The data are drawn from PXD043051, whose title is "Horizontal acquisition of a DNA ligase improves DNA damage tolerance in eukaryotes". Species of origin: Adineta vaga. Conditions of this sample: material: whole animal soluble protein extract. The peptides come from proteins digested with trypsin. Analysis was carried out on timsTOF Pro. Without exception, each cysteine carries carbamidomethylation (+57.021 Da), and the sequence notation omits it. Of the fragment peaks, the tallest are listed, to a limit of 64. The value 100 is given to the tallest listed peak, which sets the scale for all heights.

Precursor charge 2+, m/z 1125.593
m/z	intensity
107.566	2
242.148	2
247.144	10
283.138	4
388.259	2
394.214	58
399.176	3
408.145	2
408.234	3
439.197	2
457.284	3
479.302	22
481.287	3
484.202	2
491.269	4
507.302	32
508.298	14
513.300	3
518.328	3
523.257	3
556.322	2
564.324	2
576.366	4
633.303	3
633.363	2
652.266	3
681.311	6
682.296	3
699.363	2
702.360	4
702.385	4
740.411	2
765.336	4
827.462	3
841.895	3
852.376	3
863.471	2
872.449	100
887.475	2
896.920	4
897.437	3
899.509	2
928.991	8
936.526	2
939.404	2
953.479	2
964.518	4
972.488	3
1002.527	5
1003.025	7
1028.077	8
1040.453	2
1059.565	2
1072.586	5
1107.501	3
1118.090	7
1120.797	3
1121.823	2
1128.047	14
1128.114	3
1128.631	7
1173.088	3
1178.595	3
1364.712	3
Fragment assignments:
y3 +LQK: 388.259
y6 +GEQ: 702.385
y8 +YV: 964.518
y10 +DV: 1178.595
y12 +SV: 1364.712
y16²⁺: 872.449
y17²⁺ +I: 928.991
y18²⁺ +F: 1002.527
b2 +FV: 247.144
b3 +F: 394.214
b4 +I: 507.302
b10: 1072.586
a4: 479.302
int. VFIP: 457.284
y18²⁺ M+1: 1003.025
First choice: FVFIPPNASVDVYVGEQLQK
Confidence in the match: 90%
Formula: C106H160N24O30; Calculated mass: 2249.1732 Da; Matched intensity: 60%; Bonds covered: 8 of 19; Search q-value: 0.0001; Neutral mass: 2249.171 Da; Order not shown by the fragments: F1-V2, P5-A8, S9-V10, D11-V12, Y13-V14, G15-Q17, L18-K20